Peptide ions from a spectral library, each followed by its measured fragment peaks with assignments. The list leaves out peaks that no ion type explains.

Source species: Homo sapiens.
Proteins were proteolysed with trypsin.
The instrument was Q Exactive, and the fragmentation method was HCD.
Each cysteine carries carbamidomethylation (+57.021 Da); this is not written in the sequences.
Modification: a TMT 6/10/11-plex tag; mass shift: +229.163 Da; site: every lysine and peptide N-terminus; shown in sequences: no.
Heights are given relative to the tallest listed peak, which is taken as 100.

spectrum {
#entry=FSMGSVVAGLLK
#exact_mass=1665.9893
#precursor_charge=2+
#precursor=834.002
120.081:3% F immonium|230.171:100% cleaved tag|242.150:3% int AGL|341.220:3% int VAGL|349.244:25% a1|376.277:68% y1|377.239:38% b1|436.277:13% a2|464.272:39% b2|489.361:35% y2
567.317:13% a3|595.312:15% b3|602.445:12% y3|652.334:18% b4|659.468:33% y4|711.373:17% a5|721.355:9% b5-18|730.503:42% y5|739.366:57% b5|810.440:21% a6
820.426:14% b6-18|824.998:9% parent-18^2|829.574:24% y6|838.434:42% b6|928.642:5% y7|937.502:41% b7|1008.539:28% b8|1015.678:9% y8|1065.560:40% b9|1072.698:16% y9
1150.656:8% a10|1178.650:24% b10|1203.736:3% y10|1290.764:19% y11|1291.737:16% b11
}
How sure: very strong